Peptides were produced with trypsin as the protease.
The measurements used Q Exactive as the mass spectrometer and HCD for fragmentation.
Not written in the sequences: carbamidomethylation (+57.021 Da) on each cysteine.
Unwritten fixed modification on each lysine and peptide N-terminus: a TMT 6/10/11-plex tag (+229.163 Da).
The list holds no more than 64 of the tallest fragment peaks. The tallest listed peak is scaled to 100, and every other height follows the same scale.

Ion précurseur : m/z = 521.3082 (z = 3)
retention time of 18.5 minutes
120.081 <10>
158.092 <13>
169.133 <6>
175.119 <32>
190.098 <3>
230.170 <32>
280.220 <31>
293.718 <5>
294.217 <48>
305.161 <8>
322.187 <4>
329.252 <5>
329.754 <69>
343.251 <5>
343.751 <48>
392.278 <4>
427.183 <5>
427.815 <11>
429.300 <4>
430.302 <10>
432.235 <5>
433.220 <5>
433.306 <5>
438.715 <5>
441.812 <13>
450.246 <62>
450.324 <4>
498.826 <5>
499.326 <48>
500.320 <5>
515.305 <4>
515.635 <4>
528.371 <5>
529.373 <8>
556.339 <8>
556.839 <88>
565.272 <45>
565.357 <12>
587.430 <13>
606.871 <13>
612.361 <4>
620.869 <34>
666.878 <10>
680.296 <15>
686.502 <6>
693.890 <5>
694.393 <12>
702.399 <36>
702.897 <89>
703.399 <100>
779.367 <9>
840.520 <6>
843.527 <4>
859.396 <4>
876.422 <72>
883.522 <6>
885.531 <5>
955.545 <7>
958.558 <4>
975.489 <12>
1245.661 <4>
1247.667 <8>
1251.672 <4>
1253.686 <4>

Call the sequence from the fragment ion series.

Precursor (3+) at m/z 521.3082: neutral mass 1560.903 Da.

y series, read from the C-terminus, starting from water plus a proton (19.018):
y1 175.119: +156.101 = R
y2 322.187: +147.068 = F
y3 450.246: +128.059 = Q
y4 565.272: +115.026 = D
y5 680.296: +115.024 = D
y6 779.367: +99.071 = V
y7 876.422: +97.055 = P
y8 975.489: +99.067 = V
Gap between the last y ion and the whole peptide (MH+): 586.42 = K(+229.16) with the terminal +229.16

The b ions, taken from the N-terminus, build up from a proton (1.007):
b1 587.430: +586.423 = K(+229.16) with the terminal +229.16
b2 686.502: +99.072 = V

The peptide KVPVDDQFR is the match, with a theoretical mass of 1560.903 Da.

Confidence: secure, 99%
What each peak is: 120.08 -> imm(F) | 158.09 -> y_1-NH3 | 175.12 -> y_1 | 230.17 -> intact tag | 294.22 -> b_1(2+) | 305.16 -> y_2-NH3 | 322.19 -> y_2 | 343.75 -> b_2(2+) | 392.28 -> b_3(2+) | 427.18 -> int. PVDD | 432.24 -> y_3-H2O | 433.22 -> y_3-NH3 | 438.72 -> y_7(2+) | 441.81 -> b_4(2+) | 450.25 -> y_3 | 499.33 -> b_5(2+) | 515.31 -> p-H2O(3+) | 515.64 -> p-NH3(3+) | 556.84 -> b_6(2+) | 565.27 -> y_4 | 587.43 -> b_1 | 612.36 -> b_7-NH3(2+) | 620.87 -> b_7(2+) | 680.30 -> y_5 | 686.50 -> b_2 | 779.37 -> y_6 | 859.40 -> y_7-NH3 | 876.42 -> y_7 | 975.49 -> y_8